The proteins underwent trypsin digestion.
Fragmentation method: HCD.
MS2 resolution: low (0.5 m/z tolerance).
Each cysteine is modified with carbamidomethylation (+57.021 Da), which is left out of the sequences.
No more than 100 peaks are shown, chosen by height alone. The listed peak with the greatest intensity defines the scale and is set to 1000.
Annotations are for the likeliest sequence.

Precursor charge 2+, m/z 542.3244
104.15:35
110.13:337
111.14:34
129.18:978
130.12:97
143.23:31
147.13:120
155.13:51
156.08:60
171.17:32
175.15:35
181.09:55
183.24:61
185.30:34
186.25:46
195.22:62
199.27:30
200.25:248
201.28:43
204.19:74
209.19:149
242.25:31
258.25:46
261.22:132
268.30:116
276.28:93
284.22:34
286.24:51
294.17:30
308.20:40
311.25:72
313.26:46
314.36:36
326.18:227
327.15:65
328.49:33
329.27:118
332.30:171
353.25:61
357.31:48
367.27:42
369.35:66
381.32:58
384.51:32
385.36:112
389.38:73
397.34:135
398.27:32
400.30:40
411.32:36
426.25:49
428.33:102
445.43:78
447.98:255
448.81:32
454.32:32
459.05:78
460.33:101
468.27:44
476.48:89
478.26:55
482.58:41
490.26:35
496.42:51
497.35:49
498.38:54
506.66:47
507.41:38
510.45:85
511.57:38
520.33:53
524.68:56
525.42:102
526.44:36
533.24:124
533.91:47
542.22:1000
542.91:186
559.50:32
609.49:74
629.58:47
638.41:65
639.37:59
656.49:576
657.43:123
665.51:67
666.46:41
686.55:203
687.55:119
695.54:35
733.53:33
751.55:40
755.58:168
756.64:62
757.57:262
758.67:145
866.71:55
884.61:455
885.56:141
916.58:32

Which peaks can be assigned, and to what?
147.13 [y1 +K], 276.28 [y2 +E], 389.38 [y3 +I], 460.33 [y4 +A], 559.50 [y5 +V], 656.49 [y6 +P], 755.58 [y7 +V], 884.61 [y8 +E], 200.25 [b2 +AK], 329.27 [b3 +E], 428.33 [b4 +V], 525.42 [b5 +P], 695.54 [b7 +VA], 129.18 [y1-H2O], 258.25 [y2-H2O], 183.24 [b2-NH3], 311.25 [b3-H2O], 411.32 [b4-NH3], 400.30 [a4], 533.24 [prec-H2O++], 526.44 [b5 M+1], 657.43 [y6 M+1], 756.64 [y7 M+1], 885.56 [y8 M+1]

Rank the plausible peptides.
AKEVPVAIEK
Chance of being right: 99%

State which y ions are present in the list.
y1, y2, y3, y4, y5, y6, y7 and y8.

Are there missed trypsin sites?
Number missed: 1, directly after K2.

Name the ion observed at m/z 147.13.
The peak at m/z 147.13 comes from y1, that is, the last residue (K), charge 1+.

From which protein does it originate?
Small ribosomal subunit protein uS5 (rpsE, Q9RSL1), residues 59 to 68.